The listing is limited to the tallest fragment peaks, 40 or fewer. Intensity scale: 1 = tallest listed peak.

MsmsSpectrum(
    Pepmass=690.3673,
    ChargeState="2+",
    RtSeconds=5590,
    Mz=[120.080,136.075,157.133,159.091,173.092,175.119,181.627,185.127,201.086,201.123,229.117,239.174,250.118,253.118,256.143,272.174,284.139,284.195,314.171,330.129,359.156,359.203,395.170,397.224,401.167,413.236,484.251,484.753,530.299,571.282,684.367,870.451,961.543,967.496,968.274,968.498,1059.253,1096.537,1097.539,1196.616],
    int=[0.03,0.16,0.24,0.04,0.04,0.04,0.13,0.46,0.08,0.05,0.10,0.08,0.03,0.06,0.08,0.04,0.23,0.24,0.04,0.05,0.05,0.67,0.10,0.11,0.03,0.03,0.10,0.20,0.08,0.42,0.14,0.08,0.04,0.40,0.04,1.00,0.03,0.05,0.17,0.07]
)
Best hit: ALVEPWLPDPSR - very high
Modifications: none
Precursor error: -3.2 ppm
Matched intensity: 58%
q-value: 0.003
Precursor neutral mass: 1378.720 Da
Stretches of unproven order: A1-L2, P8-D9, P10-S11
Identified fragments: 175.119 is y1, 359.203 is y3, 571.282 is y5, 684.367 is y6, 870.451 is y7, 967.496 is y8, 484.251 is y8(2+), 1096.537 is y9, 185.127 is b2, 284.195 is b3, 413.236 is b4, 157.133 is a2, 201.123 is int. VE-28, 229.117 is int. VE, 256.143 is int. PW-28, 284.139 is int. PW, 397.224 is int. PWL, 159.091 is immonium W

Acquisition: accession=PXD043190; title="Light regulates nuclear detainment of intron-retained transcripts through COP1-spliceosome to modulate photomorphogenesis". Species of origin: Arabidopsis thaliana. Experimental condition: genotype: DCS1 overexpression (YFP tag); treatment: immunoprecipitation bait DCS1 (YFP tag). Digestion protease: trypsin. Spectra were acquired by HCD fragmentation; the instrument was Orbitrap Fusion.